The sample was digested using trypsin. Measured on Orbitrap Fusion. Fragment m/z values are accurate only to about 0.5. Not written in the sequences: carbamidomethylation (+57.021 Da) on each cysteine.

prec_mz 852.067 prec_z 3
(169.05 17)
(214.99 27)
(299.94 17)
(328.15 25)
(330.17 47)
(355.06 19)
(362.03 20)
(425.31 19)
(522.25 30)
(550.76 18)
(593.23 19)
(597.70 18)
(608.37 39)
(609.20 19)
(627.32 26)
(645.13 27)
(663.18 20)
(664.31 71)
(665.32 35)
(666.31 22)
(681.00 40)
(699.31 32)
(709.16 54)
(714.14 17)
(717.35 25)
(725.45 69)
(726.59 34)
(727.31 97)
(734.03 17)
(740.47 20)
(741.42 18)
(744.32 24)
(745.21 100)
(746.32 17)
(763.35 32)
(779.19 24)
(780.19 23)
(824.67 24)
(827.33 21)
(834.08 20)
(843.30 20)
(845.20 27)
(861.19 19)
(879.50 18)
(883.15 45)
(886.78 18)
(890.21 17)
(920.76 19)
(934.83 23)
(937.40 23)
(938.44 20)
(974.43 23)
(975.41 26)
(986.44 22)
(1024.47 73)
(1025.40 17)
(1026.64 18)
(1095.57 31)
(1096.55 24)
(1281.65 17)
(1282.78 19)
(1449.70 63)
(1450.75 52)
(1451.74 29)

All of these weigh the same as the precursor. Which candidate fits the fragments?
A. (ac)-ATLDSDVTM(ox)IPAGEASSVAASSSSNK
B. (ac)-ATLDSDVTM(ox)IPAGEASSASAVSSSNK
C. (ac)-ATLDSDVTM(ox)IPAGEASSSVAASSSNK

C: (ac)-ATLDSDVTM(ox)IPAGEASSSVAASSSNK.

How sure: 99%
Peak annotations: 214.99: b2 | 328.15: b3 | 330.17: y3-H2O | 522.25: y5 | 593.23: y6 | 627.32: b6-H2O | 645.13: b6 | 664.31: y7 | 665.32: y7 isotope | 725.45: y16(2+) | 744.32: b7 | 763.35: y8 | 827.33: b8-H2O | 937.40: y10 | 974.43: b9-H2O | 1024.47: y11 | 1025.40: y11 isotope | 1095.57: y12 | 1096.55: y12 isotope | 1281.65: y14 | 1449.70: y16 | 1450.75: y16 isotope